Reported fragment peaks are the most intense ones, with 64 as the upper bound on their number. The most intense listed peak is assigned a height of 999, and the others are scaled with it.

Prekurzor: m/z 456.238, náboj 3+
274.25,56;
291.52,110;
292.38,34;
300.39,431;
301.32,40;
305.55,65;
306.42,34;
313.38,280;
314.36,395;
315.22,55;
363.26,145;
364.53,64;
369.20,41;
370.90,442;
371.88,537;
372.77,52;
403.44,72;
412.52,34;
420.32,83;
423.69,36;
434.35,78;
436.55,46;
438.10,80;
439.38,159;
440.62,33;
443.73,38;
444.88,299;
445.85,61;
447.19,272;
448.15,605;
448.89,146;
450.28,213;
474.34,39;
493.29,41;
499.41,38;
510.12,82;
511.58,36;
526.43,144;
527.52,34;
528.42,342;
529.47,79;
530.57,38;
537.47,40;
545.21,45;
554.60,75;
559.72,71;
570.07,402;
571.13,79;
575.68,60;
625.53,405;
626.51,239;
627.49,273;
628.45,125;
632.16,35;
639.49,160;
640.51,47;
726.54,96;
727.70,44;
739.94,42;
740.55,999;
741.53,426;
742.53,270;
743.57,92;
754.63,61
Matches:
* DKLNGVDPYFAK [99%]
Bond coverage: 3 of 11
Protein: UDP-arabinopyranose mutase (RGP2-1, D8QNK1)
Protein's organism: Selaginella moellendorffii
Observed mass: 1365.692 Da
Residues whose order the peaks leave open: D1-N4, G5-V6, P8-K12
Fragment assignments: y5^2+ at 313.38, b6^2+ at 314.36, y6^2+ at 370.90, b7^2+ at 371.88, y7^2+ or b8^2+ at 420.32, y8^2+ at 448.89, y4 or b5 at 528.42, y5 at 625.53, b6 at 627.49, b6 M+1 at 628.45, y6 at 740.55, y6 M+1 at 741.53

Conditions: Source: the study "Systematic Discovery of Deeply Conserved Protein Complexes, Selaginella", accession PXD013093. Sample origin: Selaginella moellendorffii. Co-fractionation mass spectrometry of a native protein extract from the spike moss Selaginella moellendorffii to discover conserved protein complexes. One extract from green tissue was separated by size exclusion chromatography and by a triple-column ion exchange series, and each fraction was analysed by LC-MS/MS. The sample: run type: fraction series; material: green tissue; extract: native protein extract, size exclusion chromatography; fraction: SEC fraction 23. Protease for the digest: trypsin. The data come from Orbitrap Fusion Lumos. Fragment tolerance: 0.5 m/z.